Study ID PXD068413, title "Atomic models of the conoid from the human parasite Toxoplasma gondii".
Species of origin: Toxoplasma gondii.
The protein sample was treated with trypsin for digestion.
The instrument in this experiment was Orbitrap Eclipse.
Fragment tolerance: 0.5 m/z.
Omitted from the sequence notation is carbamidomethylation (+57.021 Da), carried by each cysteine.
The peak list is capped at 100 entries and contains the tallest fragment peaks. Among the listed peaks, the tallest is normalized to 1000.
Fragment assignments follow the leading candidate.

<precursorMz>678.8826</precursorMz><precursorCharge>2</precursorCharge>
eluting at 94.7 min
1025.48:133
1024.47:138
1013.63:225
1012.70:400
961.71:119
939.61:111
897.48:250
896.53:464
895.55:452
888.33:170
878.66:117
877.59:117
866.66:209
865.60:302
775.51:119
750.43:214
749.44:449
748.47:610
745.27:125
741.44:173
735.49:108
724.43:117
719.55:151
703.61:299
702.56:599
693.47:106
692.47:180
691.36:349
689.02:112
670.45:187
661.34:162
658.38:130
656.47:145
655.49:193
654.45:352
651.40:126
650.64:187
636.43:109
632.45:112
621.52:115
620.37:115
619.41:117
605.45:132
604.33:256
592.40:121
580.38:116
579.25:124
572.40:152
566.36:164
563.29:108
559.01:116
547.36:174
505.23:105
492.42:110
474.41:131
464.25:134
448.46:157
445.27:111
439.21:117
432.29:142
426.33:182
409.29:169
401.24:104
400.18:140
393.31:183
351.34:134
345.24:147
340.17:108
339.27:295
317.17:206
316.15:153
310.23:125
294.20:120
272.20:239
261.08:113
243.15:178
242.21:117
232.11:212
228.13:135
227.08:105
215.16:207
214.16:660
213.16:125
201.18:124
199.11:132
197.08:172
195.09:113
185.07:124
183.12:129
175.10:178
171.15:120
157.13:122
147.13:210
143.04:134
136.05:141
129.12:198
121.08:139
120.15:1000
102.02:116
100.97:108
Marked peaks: {"y_2 +FK": 294.20, "y_3 +V": 393.31, "y_6 +PLV": 702.56, "y_7 +Y": 865.60, "y_8 +F": 1012.70, "b_2 +SS": 175.10, "b_3 +G": 232.11, "b_4 +L": 345.24, "b_2-H2O": 157.13, "b_3-H2O": 214.16, "a_5": 464.25, "y_1 or a_2": 147.13, "b_5-H2O or y_4-H2O": 474.41, "y_4 or b_5": 492.42, "imm(F)": 120.15, "imm(Y)": 136.05, "y_6 13C": 703.61, "y_7 13C": 866.66, "y_8 13C": 1013.63}
Ranked matches:
1) SSGLFYPLVVFK 99%
Mods: none
Explained intensity: 29%
Bond coverage: 7 of 11
Taxon: Toxoplasma gondii
Observed mass: 1355.751 Da
Order not fixed by the main ion series: P7-V9, F11-K12